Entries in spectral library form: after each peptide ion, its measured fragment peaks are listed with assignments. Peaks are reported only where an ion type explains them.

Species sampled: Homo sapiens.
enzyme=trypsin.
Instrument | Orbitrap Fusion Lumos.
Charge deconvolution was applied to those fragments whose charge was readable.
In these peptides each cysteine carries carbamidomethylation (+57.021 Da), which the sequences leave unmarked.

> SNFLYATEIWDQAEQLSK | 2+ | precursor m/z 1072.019
120.081 : 27.7 [immonium F]
129.102 : 17.9 [y1-H2O]
159.092 : 18.2 [immonium W]
201.125 : 23.2 [int. LS]
202.083 : 56.3 [b2]
234.145 : 17.4 [y2]
349.152 : 100.0 [b3]
462.241 : 16.8 [b4]
604.333 : 26.9 [y5]
675.370 : 24.1 [y6]
803.433 : 23.4 [y7]
918.454 : 49.6 [y8]
1104.540 : 94.5 [y9]
1217.624 : 78.8 [y10]
1447.716 : 98.5 [y12]
1518.746 : 92.7 [y13]
1681.812 : 65.8 [y14]
Match confidence: 0.99